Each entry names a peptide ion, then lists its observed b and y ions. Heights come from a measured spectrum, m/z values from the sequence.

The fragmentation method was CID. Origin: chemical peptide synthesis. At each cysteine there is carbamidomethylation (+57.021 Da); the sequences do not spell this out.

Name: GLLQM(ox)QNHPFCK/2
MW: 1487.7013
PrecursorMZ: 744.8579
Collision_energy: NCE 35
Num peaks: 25
284.197 4 b(3)
307.143 12 y(2)
412.255 2 b(4)
454.212 7 y(3)
518.256 1 b(9)^2+
539.234 4 y(8)^2+
551.265 100 y(4)
559.291 4 b(5)
591.790 1 b(10)^2+
603.263 9 y(9)^2+
659.805 44 y(10)^2+
671.805 7 b(11)^2+
687.349 4 b(6)
688.324 14 y(5)
716.347 6 y(11)^2+
801.392 4 b(7)
802.366 14 y(6)
930.425 11 y(7)
938.451 65 b(8)
1035.504 3 b(9)
1077.460 20 y(8)
1182.572 12 b(10)
1205.519 6 y(9)
1318.603 1 y(10)
1342.603 7 b(11)

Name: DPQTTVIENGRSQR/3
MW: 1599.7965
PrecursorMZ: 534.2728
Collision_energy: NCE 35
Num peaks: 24
175.119 6 y(1)
213.087 16 b(2)
302.170 98 y(5)^2+
303.178 4 y(2)
341.146 17 b(3)
390.210 10 y(3)
442.193 44 b(4)
480.254 26 y(8)^2+
529.789 23 y(9)^2+
543.241 5 b(5)
546.311 2 y(4)
603.332 12 y(5)
606.304 13 b(11)^2+
642.309 14 b(6)
649.820 2 b(12)^2+
694.866 100 y(12)^2+
717.375 4 y(6)
743.392 6 y(13)^2+
755.393 7 b(7)
846.418 1 y(7)
884.436 9 b(8)
1055.500 1 b(10)
1159.618 1 y(10)
1260.666 1 y(11)

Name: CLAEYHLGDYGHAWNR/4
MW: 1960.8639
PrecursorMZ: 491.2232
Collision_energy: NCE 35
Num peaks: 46
175.119 1 y(1)
228.451 2 y(5)^3+
238.124 1 y(3)^2+
247.458 1 y(6)^3+
274.122 5 b(2)
289.162 1 y(2)
340.155 1 y(8)^3+
342.172 3 y(5)^2+
345.159 2 b(3)
359.162 1 y(9)^3+
370.683 1 y(6)^2+
387.666 3 b(6)^2+
396.856 1 y(10)^3+
442.543 5 y(11)^3+
444.208 3 b(7)^2+
452.215 24 y(7)^2+
472.718 20 b(8)^2+
472.872 20 b(12)^3+
474.202 10 b(4)
475.241 5 y(3)
496.897 5 y(12)^3+
509.728 1 y(8)^2+
530.232 5 b(9)^2+
538.239 15 y(9)^2+
539.911 8 y(13)^3+
546.278 9 y(4)
558.577 3 b(14)^3+
563.590 100 y(14)^3+
594.781 20 y(10)^2+
596.591 1 b(15)^3+
601.285 7 y(15)^3+
611.763 1 b(10)^2+
637.265 2 b(5)
640.274 1 b(11)^2+
663.310 3 y(11)^2+
683.337 1 y(5)
740.359 1 y(6)
744.842 2 y(12)^2+
774.324 1 b(6)
809.363 1 y(13)^2+
894.383 1 b(15)^2+
901.424 1 y(15)^2+
903.422 1 y(7)
1059.456 1 b(9)
1075.470 1 y(9)
1188.554 1 y(10)

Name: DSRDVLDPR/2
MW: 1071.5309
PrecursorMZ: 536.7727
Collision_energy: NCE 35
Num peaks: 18
175.119 3 y(1)
272.172 76 y(2)
343.677 1 b(6)^2+
357.693 1 y(6)^2+
359.167 1 b(3)
387.199 1 y(3)
401.190 1 b(7)^2+
449.717 1 b(8)^2+
474.194 1 b(4)
479.259 2 y(8)^2+
500.283 1 y(4)
573.263 1 b(5)
599.351 1 y(5)
686.347 3 b(6)
714.378 1 y(6)
801.374 100 b(7)
898.427 1 b(8)
957.511 1 y(8)

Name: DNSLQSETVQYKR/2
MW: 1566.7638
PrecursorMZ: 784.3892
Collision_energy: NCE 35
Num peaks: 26
230.077 4 b(2)
303.214 6 y(2)
317.109 7 b(3)
430.193 5 b(4)
466.277 27 y(3)
505.767 4 y(8)^2+
558.252 2 b(5)
569.796 13 y(9)^2+
594.336 44 y(4)
626.338 28 y(10)^2+
645.284 3 b(6)
669.854 39 y(11)^2+
693.404 20 y(5)
697.333 1 b(12)^2+
726.876 57 y(12)^2+
794.452 44 y(6)
875.374 2 b(8)
923.495 24 y(7)
974.443 6 b(9)
1010.527 100 y(8)
1102.501 3 b(10)
1138.585 55 y(9)
1251.669 7 y(10)
1265.564 3 b(11)
1338.701 2 y(11)
1393.659 1 b(12)

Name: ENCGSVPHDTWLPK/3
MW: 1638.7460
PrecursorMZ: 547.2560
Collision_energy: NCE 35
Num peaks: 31
179.128 2 y(3)^2+
244.093 3 b(2)
244.166 3 y(2)
272.168 1 y(4)^2+
322.692 1 y(5)^2+
357.250 1 y(3)
380.205 1 y(6)^2+
404.123 2 b(3)
441.182 1 b(8)^2+
448.735 33 y(7)^2+
461.145 2 b(4)
497.261 75 y(8)^2+
498.696 4 b(9)^2+
543.329 1 y(4)
548.177 1 b(5)
590.311 40 y(10)^2+
618.822 100 y(11)^2+
642.259 1 b(11)^2+
644.377 2 y(5)
647.245 1 b(6)
698.801 29 b(12)^2+
698.838 29 y(12)^2+
744.298 1 b(7)
747.328 1 b(13)^2+
755.859 1 y(13)^2+
759.404 2 y(6)
881.357 1 b(8)
896.462 2 y(7)
993.515 2 y(8)
1396.595 1 b(12)
1396.668 1 y(12)

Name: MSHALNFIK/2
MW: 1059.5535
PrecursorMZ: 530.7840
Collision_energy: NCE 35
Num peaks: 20
219.080 1 b(2)
260.197 1 y(2)
261.158 1 y(4)^2+
327.655 1 b(6)^2+
356.139 6 b(3)
401.189 1 b(7)^2+
407.265 2 y(3)
421.748 100 y(7)^2+
427.176 6 b(4)
457.731 1 b(8)^2+
465.264 15 y(8)^2+
521.308 34 y(4)
540.260 2 b(5)
634.392 14 y(5)
654.303 1 b(6)
705.429 22 y(6)
801.371 6 b(7)
842.488 6 y(7)
914.455 8 b(8)
929.520 5 y(8)

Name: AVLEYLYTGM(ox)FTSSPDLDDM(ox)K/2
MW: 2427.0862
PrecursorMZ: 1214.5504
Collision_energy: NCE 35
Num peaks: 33
409.175 4 y(3)
413.239 1 b(4)
524.202 12 y(4)
576.303 5 b(5)
637.286 11 y(5)
689.387 9 b(6)
738.305 1 y(13)^2+
752.313 3 y(6)
849.366 100 y(7)
852.450 16 b(7)
926.903 3 y(16)^2+
936.398 67 y(8)
953.498 13 b(8)
1008.434 7 y(17)^2+
1010.519 6 b(9)
1023.430 48 y(9)
1072.956 7 y(18)^2+
1124.478 37 y(10)
1129.498 7 y(19)^2+
1157.555 21 b(10)
1271.546 29 y(11)
1304.623 23 b(11)
1405.671 35 b(12)
1418.581 13 y(12)
1475.603 65 y(13)
1492.703 22 b(13)
1576.651 46 y(14)
1579.735 34 b(14)
1676.788 1 b(15)
1739.714 39 y(15)
1791.815 4 b(16)
1852.798 10 y(16)
1904.899 15 b(17)

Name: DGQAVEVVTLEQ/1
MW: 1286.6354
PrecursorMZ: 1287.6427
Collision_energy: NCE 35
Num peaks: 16
372.151 1 b(4)
471.220 2 b(5)
490.251 1 y(4)
589.319 1 y(5)
600.262 4 b(6)
688.388 2 y(6)
699.331 21 b(7)
798.399 43 b(8)
817.430 3 y(7)
899.447 22 b(9)
916.499 1 y(8)
987.536 1 y(9)
1012.531 46 b(10)
1115.594 1 y(10)
1141.573 100 b(11)
1172.616 6 y(11)

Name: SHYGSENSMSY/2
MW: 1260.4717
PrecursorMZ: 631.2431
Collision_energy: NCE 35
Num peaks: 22
182.081 7 y(1)
225.098 4 b(2)
269.113 69 y(2)
331.132 1 b(6)^2+
388.154 4 b(7)^2+
388.162 4 b(3)
400.154 9 y(3)
445.183 6 b(4)
487.186 7 y(4)
497.190 12 b(9)^2+
532.215 99 b(5)
540.706 78 b(10)^2+
601.229 12 y(5)
661.258 7 b(6)
730.271 2 y(6)
775.301 16 b(7)
817.303 4 y(7)
862.333 14 b(8)
874.325 6 y(8)
993.373 100 b(9)
1037.388 4 y(9)
1080.405 49 b(10)